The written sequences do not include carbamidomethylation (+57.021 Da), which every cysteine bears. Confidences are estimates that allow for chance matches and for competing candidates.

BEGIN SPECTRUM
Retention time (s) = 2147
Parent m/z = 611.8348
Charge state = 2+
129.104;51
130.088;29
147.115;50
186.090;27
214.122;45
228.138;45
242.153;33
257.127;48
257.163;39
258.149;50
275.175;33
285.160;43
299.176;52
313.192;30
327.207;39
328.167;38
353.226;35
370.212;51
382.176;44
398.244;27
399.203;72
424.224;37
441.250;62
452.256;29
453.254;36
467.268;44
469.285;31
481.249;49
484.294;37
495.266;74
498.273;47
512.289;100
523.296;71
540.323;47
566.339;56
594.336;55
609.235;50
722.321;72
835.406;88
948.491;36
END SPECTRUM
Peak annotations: y1+ = 147.115, y2+ = 275.175, y8++ = 484.294, b6+ = 609.235, b7+ = 722.321, b8+ = 835.406, b9+ = 948.491, y1-H2O+ = 129.104, y1-NH3+ = 130.088, y2-H2O+ = 257.163, y2-NH3+ = 258.149
Sequences that fit:
- TN(-nh3)GSHEIIIQK (70%)

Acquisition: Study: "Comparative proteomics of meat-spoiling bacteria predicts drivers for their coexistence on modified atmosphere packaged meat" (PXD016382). Sample details: material: bacterial cells; medium: meat simulation medium; time: exponential growth phase. Enzyme: trypsin. Data were collected with HCD fragmentation on Q Exactive HF-X.